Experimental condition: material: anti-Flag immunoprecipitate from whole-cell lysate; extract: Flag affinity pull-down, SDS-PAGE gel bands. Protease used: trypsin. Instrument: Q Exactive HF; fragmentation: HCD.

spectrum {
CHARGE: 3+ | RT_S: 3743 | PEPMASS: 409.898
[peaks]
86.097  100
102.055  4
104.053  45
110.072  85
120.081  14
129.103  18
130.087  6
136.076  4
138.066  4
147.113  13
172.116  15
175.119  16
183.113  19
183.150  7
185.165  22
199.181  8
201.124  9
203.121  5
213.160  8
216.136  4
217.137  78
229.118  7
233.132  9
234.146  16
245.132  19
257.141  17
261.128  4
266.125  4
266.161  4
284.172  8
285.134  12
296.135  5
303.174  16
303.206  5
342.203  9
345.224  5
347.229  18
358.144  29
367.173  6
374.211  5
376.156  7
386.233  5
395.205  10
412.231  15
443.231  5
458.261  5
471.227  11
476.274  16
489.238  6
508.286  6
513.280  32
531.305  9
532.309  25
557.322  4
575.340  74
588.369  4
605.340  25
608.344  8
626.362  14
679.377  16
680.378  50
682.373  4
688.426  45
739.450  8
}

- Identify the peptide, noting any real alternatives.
  EVM[Oxidation]ILITGAHK
Est. probability: 99%

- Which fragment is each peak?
  y1 = 147.113 | y2 = 284.172 | y4 = 412.231 | y5 = 513.280 | y5 2+ = 257.141 | y6 = 626.362 | y7 = 739.450 | b2 = 229.118 | b3 = 376.156 | b4 = 489.238 | y1-H2O = 129.103 | y1-NH3 = 130.087 | y2-H2O = 266.161 | y4-NH3 = 395.205 | b3-H2O = 358.144 | b4-H2O = 471.227 | a1 = 102.055 | a2 = 201.124 | int. GAH = 266.125 | int. TGAH = 367.173 | int. M[Oxidation]IL = 374.211 | immonium L/I = 86.097 | immonium M = 104.053 | immonium H = 110.072

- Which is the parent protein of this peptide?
  Glucosamine-6-phosphate deaminase 1 (GNPDA1, P46926), residues 198 to 208 (not unique: other genes encoding it, 1).